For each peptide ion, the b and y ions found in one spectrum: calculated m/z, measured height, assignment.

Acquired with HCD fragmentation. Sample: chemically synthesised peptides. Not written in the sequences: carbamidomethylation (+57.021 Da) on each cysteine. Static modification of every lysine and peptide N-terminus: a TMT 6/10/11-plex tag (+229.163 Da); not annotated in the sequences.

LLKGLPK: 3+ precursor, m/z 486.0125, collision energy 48
mass: 237.168 | intensity: 3 | assignment: y2^2
mass: 343.254 | intensity: 64 | assignment: b1
mass: 376.276 | intensity: 25 | assignment: y1
mass: 407.302 | intensity: 12 | assignment: b3^2
mass: 435.812 | intensity: 22 | assignment: b4^2
mass: 456.338 | intensity: 23 | assignment: b2
mass: 473.328 | intensity: 100 | assignment: y2
mass: 492.355 | intensity: 7 | assignment: b5^2
mass: 500.850 | intensity: 5 | assignment: y5^2
mass: 557.392 | intensity: 6 | assignment: y6^2
mass: 586.413 | intensity: 4 | assignment: y3
mass: 643.434 | intensity: 14 | assignment: y4
mass: 813.596 | intensity: 3 | assignment: b3
mass: 870.618 | intensity: 4 | assignment: b4

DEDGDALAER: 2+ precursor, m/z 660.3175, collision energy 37
mass: 175.119 | intensity: 81 | assignment: y1
mass: 304.162 | intensity: 5 | assignment: y2
mass: 345.197 | intensity: 24 | assignment: b1
mass: 375.199 | intensity: 7 | assignment: y3
mass: 474.240 | intensity: 12 | assignment: b2
mass: 488.283 | intensity: 5 | assignment: y4
mass: 559.320 | intensity: 100 | assignment: y5
mass: 589.267 | intensity: 49 | assignment: b3
mass: 646.288 | intensity: 6 | assignment: b4
mass: 674.347 | intensity: 3 | assignment: y6
mass: 731.368 | intensity: 50 | assignment: y7
mass: 761.315 | intensity: 82 | assignment: b5
mass: 832.352 | intensity: 54 | assignment: b6
mass: 846.395 | intensity: 9 | assignment: y8
mass: 945.436 | intensity: 25 | assignment: b7
mass: 975.438 | intensity: 17 | assignment: y9
mass: 1016.473 | intensity: 14 | assignment: b8
mass: 1145.516 | intensity: 13 | assignment: b9

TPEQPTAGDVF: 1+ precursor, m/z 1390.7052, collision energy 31
mass: 331.218 | intensity: 54 | assignment: b1
mass: 508.240 | intensity: 1 | assignment: y5
mass: 557.313 | intensity: 57 | assignment: b3
mass: 609.288 | intensity: 2 | assignment: y6
mass: 685.372 | intensity: 100 | assignment: b4
mass: 706.341 | intensity: 40 | assignment: y7
mass: 782.425 | intensity: 6 | assignment: b5
mass: 834.399 | intensity: 4 | assignment: y8
mass: 883.472 | intensity: 25 | assignment: b6
mass: 954.509 | intensity: 26 | assignment: b7
mass: 1011.531 | intensity: 11 | assignment: b8
mass: 1060.495 | intensity: 26 | assignment: y10
mass: 1126.558 | intensity: 71 | assignment: b9
mass: 1225.626 | intensity: 21 | assignment: b10

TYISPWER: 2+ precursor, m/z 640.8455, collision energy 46
mass: 175.119 | intensity: 100 | assignment: y1
mass: 304.162 | intensity: 7 | assignment: y2
mass: 331.218 | intensity: 50 | assignment: b1
mass: 490.241 | intensity: 3 | assignment: y3
mass: 494.281 | intensity: 68 | assignment: b2
mass: 587.294 | intensity: 14 | assignment: y4
mass: 607.365 | intensity: 35 | assignment: b3
mass: 674.326 | intensity: 6 | assignment: y5
mass: 694.397 | intensity: 28 | assignment: b4
mass: 787.410 | intensity: 5 | assignment: y6
mass: 950.473 | intensity: 3 | assignment: y7

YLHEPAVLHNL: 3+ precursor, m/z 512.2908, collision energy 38
mass: 132.102 | intensity: 1 | assignment: y1
mass: 246.145 | intensity: 6 | assignment: y2
mass: 322.192 | intensity: 43 | assignment: b3^2
mass: 382.227 | intensity: 6 | assignment: y7^2
mass: 383.204 | intensity: 23 | assignment: y3
mass: 386.713 | intensity: 26 | assignment: b4^2
mass: 393.234 | intensity: 29 | assignment: b1
mass: 435.240 | intensity: 15 | assignment: b5^2
mass: 470.758 | intensity: 28 | assignment: b6^2
mass: 496.288 | intensity: 7 | assignment: y4
mass: 506.318 | intensity: 100 | assignment: b2
mass: 520.292 | intensity: 17 | assignment: b7^2
mass: 576.834 | intensity: 4 | assignment: b8^2
mass: 595.356 | intensity: 4 | assignment: y5
mass: 643.377 | intensity: 22 | assignment: b3
mass: 666.393 | intensity: 4 | assignment: y6
mass: 763.446 | intensity: 8 | assignment: y7
mass: 772.419 | intensity: 15 | assignment: b4
mass: 940.509 | intensity: 1 | assignment: b6
mass: 1039.577 | intensity: 2 | assignment: b7
mass: 1152.661 | intensity: 1 | assignment: b8

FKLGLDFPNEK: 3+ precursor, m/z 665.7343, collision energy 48
mass: 358.711 | intensity: 3 | assignment: y4^2
mass: 367.752 | intensity: 21 | assignment: b2^2
mass: 376.276 | intensity: 52 | assignment: y1
mass: 377.239 | intensity: 28 | assignment: b1
mass: 424.294 | intensity: 15 | assignment: b3^2
mass: 452.805 | intensity: 33 | assignment: b4^2
mass: 505.318 | intensity: 31 | assignment: y2
mass: 509.347 | intensity: 11 | assignment: b5^2
mass: 566.860 | intensity: 100 | assignment: b6^2
mass: 619.361 | intensity: 34 | assignment: y3
mass: 640.394 | intensity: 4 | assignment: b7^2
mass: 716.414 | intensity: 45 | assignment: y4
mass: 734.497 | intensity: 14 | assignment: b2
mass: 847.581 | intensity: 4 | assignment: b3
mass: 863.482 | intensity: 13 | assignment: y5
mass: 904.602 | intensity: 9 | assignment: b4
mass: 1017.686 | intensity: 2 | assignment: b5
mass: 1132.713 | intensity: 12 | assignment: b6
mass: 1148.615 | intensity: 2 | assignment: y8
mass: 1261.699 | intensity: 1 | assignment: y9

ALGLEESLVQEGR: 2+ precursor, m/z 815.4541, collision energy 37
mass: 175.119 | intensity: 31 | assignment: y1
mass: 232.140 | intensity: 65 | assignment: y2
mass: 301.207 | intensity: 100 | assignment: b1
mass: 361.183 | intensity: 10 | assignment: y3
mass: 414.291 | intensity: 44 | assignment: b2
mass: 471.313 | intensity: 46 | assignment: b3
mass: 489.242 | intensity: 15 | assignment: y4
mass: 584.397 | intensity: 38 | assignment: b4
mass: 588.310 | intensity: 12 | assignment: y5
mass: 701.394 | intensity: 10 | assignment: y6
mass: 713.440 | intensity: 42 | assignment: b5
mass: 788.426 | intensity: 43 | assignment: y7
mass: 842.482 | intensity: 38 | assignment: b6
mass: 917.469 | intensity: 33 | assignment: y8
mass: 929.514 | intensity: 61 | assignment: b7
mass: 1042.598 | intensity: 36 | assignment: b8
mass: 1046.511 | intensity: 24 | assignment: y9
mass: 1141.667 | intensity: 22 | assignment: b9
mass: 1159.595 | intensity: 15 | assignment: y10
mass: 1216.617 | intensity: 61 | assignment: y11
mass: 1269.725 | intensity: 6 | assignment: b10
mass: 1329.701 | intensity: 46 | assignment: y12
mass: 1398.768 | intensity: 6 | assignment: b11
mass: 1455.789 | intensity: 14 | assignment: b12

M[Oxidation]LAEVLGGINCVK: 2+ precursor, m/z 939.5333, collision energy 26
mass: 376.276 | intensity: 61 | assignment: y1
mass: 377.206 | intensity: 26 | assignment: b1
mass: 475.344 | intensity: 14 | assignment: y2
mass: 490.290 | intensity: 24 | assignment: b2
mass: 561.327 | intensity: 25 | assignment: b3
mass: 635.375 | intensity: 15 | assignment: y3
mass: 690.369 | intensity: 35 | assignment: b4
mass: 749.418 | intensity: 37 | assignment: y4
mass: 789.438 | intensity: 52 | assignment: b5
mass: 862.502 | intensity: 12 | assignment: y5
mass: 902.522 | intensity: 61 | assignment: b6
mass: 919.523 | intensity: 30 | assignment: y6
mass: 959.543 | intensity: 19 | assignment: b7
mass: 976.545 | intensity: 100 | assignment: y7
mass: 1016.565 | intensity: 10 | assignment: b8
mass: 1089.629 | intensity: 61 | assignment: y8
mass: 1129.649 | intensity: 15 | assignment: b9
mass: 1188.697 | intensity: 32 | assignment: y9
mass: 1243.692 | intensity: 5 | assignment: b10
mass: 1317.740 | intensity: 23 | assignment: y10
mass: 1388.777 | intensity: 20 | assignment: y11
mass: 1403.722 | intensity: 5 | assignment: b11
mass: 1501.861 | intensity: 17 | assignment: y12
mass: 1502.791 | intensity: 18 | assignment: b12

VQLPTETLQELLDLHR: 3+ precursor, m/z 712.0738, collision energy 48
mass: 175.119 | intensity: 29 | assignment: y1
mass: 312.178 | intensity: 8 | assignment: y2
mass: 329.239 | intensity: 32 | assignment: b1
mass: 425.262 | intensity: 33 | assignment: y3
mass: 457.297 | intensity: 100 | assignment: b2
mass: 540.289 | intensity: 8 | assignment: y4
mass: 570.381 | intensity: 67 | assignment: b3
mass: 653.373 | intensity: 7 | assignment: y5
mass: 667.434 | intensity: 2 | assignment: b4
mass: 766.457 | intensity: 6 | assignment: y6
mass: 768.482 | intensity: 9 | assignment: b5
mass: 895.500 | intensity: 5 | assignment: y7
mass: 897.524 | intensity: 9 | assignment: b6
mass: 980.551 | intensity: 5 | assignment: b15^2
mass: 998.572 | intensity: 4 | assignment: b7
mass: 1023.558 | intensity: 3 | assignment: y8

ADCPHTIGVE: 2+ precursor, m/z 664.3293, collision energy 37
mass: 148.060 | intensity: 7 | assignment: y1
mass: 247.129 | intensity: 4 | assignment: y2
mass: 301.207 | intensity: 2 | assignment: b1
mass: 304.150 | intensity: 3 | assignment: y3
mass: 405.692 | intensity: 96 | assignment: b5^2
mass: 416.234 | intensity: 25 | assignment: b2
mass: 417.234 | intensity: 5 | assignment: y4
mass: 456.216 | intensity: 100 | assignment: b6^2
mass: 456.716 | intensity: 39 | assignment: y8^2
mass: 512.758 | intensity: 9 | assignment: b7^2
mass: 518.282 | intensity: 1 | assignment: y5
mass: 541.269 | intensity: 52 | assignment: b8^2
mass: 576.265 | intensity: 34 | assignment: b3
mass: 590.803 | intensity: 5 | assignment: b9^2
mass: 673.318 | intensity: 6 | assignment: b4
mass: 810.377 | intensity: 9 | assignment: b5
mass: 911.424 | intensity: 2 | assignment: b6
mass: 912.424 | intensity: 1 | assignment: y8